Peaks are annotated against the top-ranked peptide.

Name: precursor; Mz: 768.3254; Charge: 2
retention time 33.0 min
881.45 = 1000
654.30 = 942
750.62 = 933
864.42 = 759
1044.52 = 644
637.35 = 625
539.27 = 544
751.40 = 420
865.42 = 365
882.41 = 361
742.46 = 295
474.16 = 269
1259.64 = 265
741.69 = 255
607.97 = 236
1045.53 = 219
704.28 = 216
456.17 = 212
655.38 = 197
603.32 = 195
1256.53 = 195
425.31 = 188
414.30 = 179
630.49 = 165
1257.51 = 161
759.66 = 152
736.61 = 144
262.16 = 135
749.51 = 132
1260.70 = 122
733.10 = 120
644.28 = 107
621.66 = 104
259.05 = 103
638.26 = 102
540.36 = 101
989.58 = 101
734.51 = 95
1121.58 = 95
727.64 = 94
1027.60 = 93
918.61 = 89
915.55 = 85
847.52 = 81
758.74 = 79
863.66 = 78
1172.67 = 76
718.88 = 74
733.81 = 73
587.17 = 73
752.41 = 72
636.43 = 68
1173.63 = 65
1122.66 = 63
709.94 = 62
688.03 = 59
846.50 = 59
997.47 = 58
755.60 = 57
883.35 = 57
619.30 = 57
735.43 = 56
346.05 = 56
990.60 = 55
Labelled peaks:
262.16 y2 +SR
425.31 y3 +Y
539.27 y4 +N
654.30 y5 +D
881.45 y7 +NL
1044.52 y8 +Y
1172.67 y9 +Q
1259.64 y10 +S
630.49 y10(2+)
997.47 b8
636.43 y5-H2O
259.05 b2-H2O
346.05 b3-H2O
474.16 b4-H2O
1256.53 b10-H2O
637.35 b5-H2O or y5-NH3
864.42 b7-H2O or y7-NH3
759.66 precursor-H2O(2+)
540.36 y4 isotope
1045.53 y8 isotope
1173.63 y9 isotope
1260.70 y10 isotope
Leading candidate: EM[Oxidation]SQYNLDNYSR (0.99)
Modified residues: oxidation on M2
Backbone bonds with an ion: 8 of 11
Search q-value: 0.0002
Neutral mass: 1534.636 Da
Residues whose order the peaks leave open: E1-M2, N6-L7, S11-R12

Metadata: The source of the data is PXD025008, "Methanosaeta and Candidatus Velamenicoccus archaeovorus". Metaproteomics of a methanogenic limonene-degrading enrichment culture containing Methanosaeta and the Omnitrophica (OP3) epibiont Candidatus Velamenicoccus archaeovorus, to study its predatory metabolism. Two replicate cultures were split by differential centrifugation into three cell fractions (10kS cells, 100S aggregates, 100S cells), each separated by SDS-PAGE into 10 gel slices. Conditions of this sample: run type: fraction series; organism: Methanosaeta and Candidatus Velamenicoccus archaeovorus (enrichment culture); material: cells; medium: methanogenic medium with limonene as carbon source; extract: 10 000 S pellet (10kS cells); fraction: gel slice 02. Peptides were generated by digestion with trypsin. Fragmentation was carried out by CID, with LTQ Orbitrap Velos as the instrument. Fragment masses are of low resolution, good to about 0.5 m/z.